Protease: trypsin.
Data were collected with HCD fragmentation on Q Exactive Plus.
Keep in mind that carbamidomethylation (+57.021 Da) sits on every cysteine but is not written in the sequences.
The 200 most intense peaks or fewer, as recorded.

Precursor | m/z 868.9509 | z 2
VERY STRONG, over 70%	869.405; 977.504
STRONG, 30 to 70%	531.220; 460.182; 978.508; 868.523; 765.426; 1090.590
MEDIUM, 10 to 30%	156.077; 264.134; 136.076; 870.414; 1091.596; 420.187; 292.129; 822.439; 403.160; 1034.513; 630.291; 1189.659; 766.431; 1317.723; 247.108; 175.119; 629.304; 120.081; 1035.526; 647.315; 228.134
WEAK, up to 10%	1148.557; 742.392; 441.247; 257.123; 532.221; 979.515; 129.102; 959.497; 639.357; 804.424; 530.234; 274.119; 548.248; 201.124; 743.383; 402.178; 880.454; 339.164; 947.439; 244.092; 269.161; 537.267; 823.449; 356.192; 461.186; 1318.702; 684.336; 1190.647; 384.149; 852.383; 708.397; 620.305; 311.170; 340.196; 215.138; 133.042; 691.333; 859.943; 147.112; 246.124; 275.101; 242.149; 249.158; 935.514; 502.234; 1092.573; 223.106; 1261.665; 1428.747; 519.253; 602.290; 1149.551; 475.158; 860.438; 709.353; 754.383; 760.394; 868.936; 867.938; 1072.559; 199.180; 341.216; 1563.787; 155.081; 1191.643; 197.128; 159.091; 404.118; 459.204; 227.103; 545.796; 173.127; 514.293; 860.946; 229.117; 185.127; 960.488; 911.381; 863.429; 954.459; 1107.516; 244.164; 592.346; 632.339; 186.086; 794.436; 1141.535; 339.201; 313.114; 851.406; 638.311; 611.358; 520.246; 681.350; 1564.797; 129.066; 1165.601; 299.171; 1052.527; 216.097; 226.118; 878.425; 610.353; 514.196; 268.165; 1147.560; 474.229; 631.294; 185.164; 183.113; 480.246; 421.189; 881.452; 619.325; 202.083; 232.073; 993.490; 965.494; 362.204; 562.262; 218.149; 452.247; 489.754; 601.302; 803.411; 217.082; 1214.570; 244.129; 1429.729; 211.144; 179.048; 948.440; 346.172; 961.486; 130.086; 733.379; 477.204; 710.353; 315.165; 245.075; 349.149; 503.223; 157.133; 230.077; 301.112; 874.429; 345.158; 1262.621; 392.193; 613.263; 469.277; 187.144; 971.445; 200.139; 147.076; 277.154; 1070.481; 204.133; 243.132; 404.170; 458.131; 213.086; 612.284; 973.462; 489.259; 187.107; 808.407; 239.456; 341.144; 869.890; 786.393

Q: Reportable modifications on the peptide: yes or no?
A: No, none.

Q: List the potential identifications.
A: QYQGAVLPDGPGLTALH (almost certain)

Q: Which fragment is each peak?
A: y(1) (156.077), y(2) (269.161), y(3) (340.196), y(4) (441.247), y(6) (611.358), y(7) (708.397), y(8) (765.426), y(9) (880.454), y(10) (977.504), y(10) 2+ (489.259), y(11) (1090.590), y(11) 2+ (545.796), y(12) (1189.659), y(14) (1317.723), b(2) (292.129), b(3) (420.187), b(4) (477.204), b(5) (548.248), b(6) (647.315), b(7) (760.394), y(10)-H2O (959.497), y(10)-H2O 2+ (480.246), y(15)-NH3 (1428.747), b(2)-H2O (274.119), b(2)-NH3 (275.101), b(3)-H2O (402.178), b(3)-NH3 (403.160), b(4)-H2O (459.204), b(4)-NH3 (460.182), b(5)-H2O (530.234), b(5)-NH3 (531.220), b(6)-H2O (629.304), b(6)-NH3 (630.291), b(7)-H2O (742.392), b(9)-H2O (954.459), a(2) (264.134), a(3) (392.193), prec-H2O 2+ (859.943), internal GA (129.066), internal GP (155.081), internal AL-CO (157.133), internal AL (185.127), internal QG (186.086), internal LT-CO (187.144), internal LT-H2O (197.128), internal LP (211.144), internal PD (213.086), internal LT (215.138), internal GAV (228.134), internal QGA (257.123), internal PGL (268.165), internal GAVL (341.216), internal YQG (349.149), internal QGAV (356.192), internal PDGPGL (537.267), Y immonium (136.076), b(3) M+1 (421.189), b(4)-NH3 M+1 (461.186), b(5)-NH3 M+1 (532.221), b(6)-NH3 M+1 (631.294), y(8) M+1 (766.431), prec-H2O 2+ M+1 (860.438), prec-H2O 2+ M+2 (860.946), y(9) M+1 (881.452), y(10) M+1 (978.508), y(10) M+2 (979.515), y(11) M+1 (1091.596)

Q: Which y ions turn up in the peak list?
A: y1, y2, y3, y4, y6, y7, y8, y9, y10, y11, y12 and y14.